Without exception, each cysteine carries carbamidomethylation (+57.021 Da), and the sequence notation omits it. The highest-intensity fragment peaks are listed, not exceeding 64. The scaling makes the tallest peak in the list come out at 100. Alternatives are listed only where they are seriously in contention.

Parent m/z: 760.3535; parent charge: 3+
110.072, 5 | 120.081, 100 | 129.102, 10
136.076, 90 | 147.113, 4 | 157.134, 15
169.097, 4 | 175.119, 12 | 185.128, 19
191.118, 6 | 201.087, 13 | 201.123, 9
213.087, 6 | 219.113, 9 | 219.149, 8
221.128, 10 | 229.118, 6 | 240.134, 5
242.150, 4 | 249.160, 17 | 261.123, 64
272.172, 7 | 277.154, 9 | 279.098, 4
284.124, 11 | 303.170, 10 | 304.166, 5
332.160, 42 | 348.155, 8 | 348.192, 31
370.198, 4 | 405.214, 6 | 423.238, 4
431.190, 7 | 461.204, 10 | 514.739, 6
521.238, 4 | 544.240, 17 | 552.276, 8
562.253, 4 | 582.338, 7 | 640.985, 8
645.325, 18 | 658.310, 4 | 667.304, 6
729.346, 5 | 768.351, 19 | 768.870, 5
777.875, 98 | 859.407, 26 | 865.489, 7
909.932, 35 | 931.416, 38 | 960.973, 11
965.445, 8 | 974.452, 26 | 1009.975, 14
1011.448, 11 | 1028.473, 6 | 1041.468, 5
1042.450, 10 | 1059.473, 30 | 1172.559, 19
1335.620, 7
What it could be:
  [Acetyl]-AFAETYPAASSLPNGDCGRPR: confident, 99%
Modified residues: acetylation on the N-terminus; Precursor error: -2.2 ppm; Bonds covered: 12 of 20; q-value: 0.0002; Species: Homo sapiens; Observed mass: 2278.039 Da
Peak labels:
110.072, 5 "?" | 120.081, 100 "imm F" | 129.102, 10 "?"
136.076, 90 "imm Y" | 147.113, 4 "?" | 157.134, 15 "?"
169.097, 4 "int PA" | 175.119, 12 "y_1" | 185.128, 19 "?"
191.118, 6 "int FA-CO" | 201.087, 13 "int AE" | 201.123, 9 "int SL"
213.087, 6 "?" | 219.113, 9 "int FA" | 219.149, 8 "?"
221.128, 10 "?" | 229.118, 6 "?" | 240.134, 5 "int PAA"
242.150, 4 "?" | 249.160, 17 "?" | 261.123, 64 "b_2"
272.172, 7 "y_2" | 277.154, 9 "?" | 279.098, 4 "?"
284.124, 11 "?" | 303.170, 10 "?" | 304.166, 5 "a_3"
332.160, 42 "b_3" | 348.155, 8 "int FAE" | 348.192, 31 "?"
370.198, 4 "?" | 405.214, 6 "?" | 423.238, 4 "?"
431.190, 7 "?" | 461.204, 10 "b_4" | 514.739, 6 "y_9^2"
521.238, 4 "?" | 544.240, 17 "b_5-H2O" | 552.276, 8 "?"
562.253, 4 "b_5" | 582.338, 7 "?" | 640.985, 8 "?"
645.325, 18 "y_5" | 658.310, 4 "y_12^2" | 667.304, 6 "?"
729.346, 5 "y_14^2" | 768.351, 19 "?" | 768.870, 5 "y_15-H2O^2"
777.875, 98 "y_15^2" | 859.407, 26 "y_16^2" | 865.489, 7 "?"
909.932, 35 "y_17^2" | 931.416, 38 "y_8" | 960.973, 11 "?"
965.445, 8 "y_18-H2O^2" | 974.452, 26 "y_18^2" | 1009.975, 14 "y_19^2"
1011.448, 11 "y_9-NH3" | 1028.473, 6 "y_9" | 1041.468, 5 "?"
1042.450, 10 "?" | 1059.473, 30 "?" | 1172.559, 19 "?"
1335.620, 7 "?"

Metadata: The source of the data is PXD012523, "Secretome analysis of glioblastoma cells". Origin (species): Homo sapiens. Conditions of this sample: strain: LN308 glioblastoma cell line; material: conditioned medium (secretome); medium: serum-free DMEM; extract: ethanol-precipitated proteins, tryptic digest. Protease used: trypsin. The spectra come from Q Exactive, and fragmentation was by HCD.